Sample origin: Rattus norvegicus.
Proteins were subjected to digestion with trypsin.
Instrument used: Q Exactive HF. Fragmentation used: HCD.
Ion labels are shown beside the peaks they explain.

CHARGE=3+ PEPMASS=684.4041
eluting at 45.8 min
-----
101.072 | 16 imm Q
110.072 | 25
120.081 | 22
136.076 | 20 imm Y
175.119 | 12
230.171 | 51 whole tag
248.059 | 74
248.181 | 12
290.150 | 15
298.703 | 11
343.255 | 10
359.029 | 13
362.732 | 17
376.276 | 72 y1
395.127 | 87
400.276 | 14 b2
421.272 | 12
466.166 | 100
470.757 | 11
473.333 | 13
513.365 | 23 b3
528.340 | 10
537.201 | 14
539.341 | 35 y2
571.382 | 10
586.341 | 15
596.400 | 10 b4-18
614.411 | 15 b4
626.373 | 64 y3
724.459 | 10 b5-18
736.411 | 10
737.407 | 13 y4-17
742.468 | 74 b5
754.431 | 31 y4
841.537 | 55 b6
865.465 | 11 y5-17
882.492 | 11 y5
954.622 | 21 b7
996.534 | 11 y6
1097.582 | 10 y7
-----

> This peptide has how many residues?
Its length is 14 residues.

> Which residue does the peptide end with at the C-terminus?
Lysine, i.e. K.

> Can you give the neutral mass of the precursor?
It comes to 2050.190 Da, via (m/z − 1.00728) × 3.

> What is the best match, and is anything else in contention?
[TMT6plex]-AVLTQVLTNQQSYK[TMT6plex]
Est. probability: 0.99

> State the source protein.
E3 ubiquitin-protein ligase (Ubr3, D4A7F0), residues 261 to 274.

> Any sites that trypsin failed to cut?
None.